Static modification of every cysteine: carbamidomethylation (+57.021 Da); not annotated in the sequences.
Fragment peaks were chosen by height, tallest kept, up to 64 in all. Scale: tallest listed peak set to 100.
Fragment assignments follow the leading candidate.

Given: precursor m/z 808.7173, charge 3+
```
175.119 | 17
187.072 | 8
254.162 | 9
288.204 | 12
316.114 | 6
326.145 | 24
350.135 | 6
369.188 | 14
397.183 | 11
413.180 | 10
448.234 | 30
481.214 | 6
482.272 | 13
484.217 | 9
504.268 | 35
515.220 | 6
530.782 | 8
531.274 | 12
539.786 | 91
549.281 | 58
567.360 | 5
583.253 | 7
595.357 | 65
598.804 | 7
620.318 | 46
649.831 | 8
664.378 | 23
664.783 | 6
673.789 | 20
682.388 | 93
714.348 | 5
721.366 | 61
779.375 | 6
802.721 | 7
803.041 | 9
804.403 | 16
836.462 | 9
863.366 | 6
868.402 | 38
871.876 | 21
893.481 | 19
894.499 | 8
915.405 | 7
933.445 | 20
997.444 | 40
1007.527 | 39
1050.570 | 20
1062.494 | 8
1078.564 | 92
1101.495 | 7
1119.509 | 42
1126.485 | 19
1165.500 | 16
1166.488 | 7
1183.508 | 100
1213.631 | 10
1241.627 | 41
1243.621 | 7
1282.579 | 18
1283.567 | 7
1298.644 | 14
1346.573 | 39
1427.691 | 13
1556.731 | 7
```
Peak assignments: none
Top candidate: none found
Measured neutral mass: 2423.130 Da

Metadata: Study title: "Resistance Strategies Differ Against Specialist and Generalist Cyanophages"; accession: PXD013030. Recorded for this sample: organism: Synechococcus; treatment: cyanophage infection. The peptides come from proteins digested with trypsin. Fragmentation was carried out by HCD, with Q Exactive as the instrument.